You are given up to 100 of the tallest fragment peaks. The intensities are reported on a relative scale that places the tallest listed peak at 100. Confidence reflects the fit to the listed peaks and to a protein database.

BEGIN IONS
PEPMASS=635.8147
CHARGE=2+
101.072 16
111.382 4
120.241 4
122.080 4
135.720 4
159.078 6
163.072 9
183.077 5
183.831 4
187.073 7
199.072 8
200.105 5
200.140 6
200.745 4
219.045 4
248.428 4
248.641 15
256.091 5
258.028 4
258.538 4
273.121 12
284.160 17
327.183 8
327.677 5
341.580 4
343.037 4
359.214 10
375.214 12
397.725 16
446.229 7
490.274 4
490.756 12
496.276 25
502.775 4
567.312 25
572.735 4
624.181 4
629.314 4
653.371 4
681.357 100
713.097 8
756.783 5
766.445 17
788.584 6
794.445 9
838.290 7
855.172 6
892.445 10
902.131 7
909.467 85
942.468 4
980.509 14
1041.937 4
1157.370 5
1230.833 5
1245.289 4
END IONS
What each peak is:
immonium Q 101.07
DA-28 internal 159.08
y(2) 163.07
DA internal 187.07
AQ internal 200.11
y(3)-18 273.12
b(1) 359.21
b(5)^2 397.73
b(6)-18^2 446.23
b(7)^2 490.76
b(2) 496.28
b(3) 567.31
b(4) 681.36
a(5) 766.45
b(5) 794.45
b(6)-17 892.45
b(6) 909.47
b(7) 980.51
Interpretation: [+229.1629]-EHANIDAQSG (confident)
Modified residues: a TMT 6/10/11-plex tag on the N-terminus | Formula: C49[13C]4H84N15[15N]O20 | Theoretical neutral mass: 1269.6152 Da | Precursor mass error: -0.3 ppm | Intensity explained: 65% | Protein: NAD-dependent protein deacetylase sirtuin-2 (Sirt2, Q8VDQ8) | Protein positions: 348-357 | Measured neutral mass: 1269.615 Da | Peptide ends: one end was not made by the enzyme | Order taken from the database: S9-G10

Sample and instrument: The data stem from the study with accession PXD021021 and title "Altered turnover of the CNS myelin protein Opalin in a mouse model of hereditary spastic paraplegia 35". In terms of species, the sample is from Mus musculus. Myelin purified from brain by sucrose gradient; acetone precipitation, DTT reduction, acrylamide alkylation, trypsin digestion, TMTsixplex labelling, OFFGEL fractionation (12 fractions), StageTip desalting; Easy-nLC C18 60 min gradient, Orbitrap Velos HCD top10. Recorded for this sample: material: brain myelin; mixed conditions: wild type and FA2H knockout at 6, 13 and 17 months. Proteins were proteolysed with trypsin. Which instrument? LTQ Orbitrap Velos. Fragments with a clear isotope pattern were recalculated as singly charged ions.